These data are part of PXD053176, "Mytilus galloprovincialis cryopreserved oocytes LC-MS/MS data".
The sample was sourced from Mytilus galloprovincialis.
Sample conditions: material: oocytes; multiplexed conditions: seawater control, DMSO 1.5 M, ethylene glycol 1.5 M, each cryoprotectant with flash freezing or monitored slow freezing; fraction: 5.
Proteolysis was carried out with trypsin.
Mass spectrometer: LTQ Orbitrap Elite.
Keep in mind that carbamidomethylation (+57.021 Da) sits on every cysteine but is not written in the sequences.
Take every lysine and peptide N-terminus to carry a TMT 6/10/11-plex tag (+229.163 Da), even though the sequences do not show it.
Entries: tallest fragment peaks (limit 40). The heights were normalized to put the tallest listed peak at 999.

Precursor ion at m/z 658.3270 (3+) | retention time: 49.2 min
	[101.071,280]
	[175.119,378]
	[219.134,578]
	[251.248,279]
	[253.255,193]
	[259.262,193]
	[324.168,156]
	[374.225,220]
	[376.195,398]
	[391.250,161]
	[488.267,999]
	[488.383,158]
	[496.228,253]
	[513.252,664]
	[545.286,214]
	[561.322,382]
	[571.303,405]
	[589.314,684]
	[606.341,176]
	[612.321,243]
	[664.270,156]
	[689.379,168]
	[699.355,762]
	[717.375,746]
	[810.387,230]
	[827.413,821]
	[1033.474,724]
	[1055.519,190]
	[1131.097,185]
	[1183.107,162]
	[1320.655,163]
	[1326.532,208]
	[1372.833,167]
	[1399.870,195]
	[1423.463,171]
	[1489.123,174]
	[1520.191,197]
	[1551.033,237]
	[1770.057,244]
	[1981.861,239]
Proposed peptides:
  GSNTQNSDIQSVHSNR (0.99)
Elemental formula: C75[13C]4H130N27[15N]O31
Monoisotopic mass: 1971.9561 Da
Intensity explained: 66%
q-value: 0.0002
Protein's organism: Mytilus galloprovincialis
Precursor neutral mass: 1971.959 Da
Peak annotations: Q immonium at 101.07; y1 at 175.12; internal SVH at 324.17; b2 at 374.23; y3 at 376.20; b3 at 488.27; y4-NH3 at 496.23; y4 at 513.25; a4 at 561.32; b4-H2O at 571.30; b4 at 589.31; y5 at 612.32; a5 at 689.38; y6 at 699.36; b5 at 717.38; y7-NH3 at 810.39; y7 at 827.41; b8 at 1033.47; y9 at 1055.52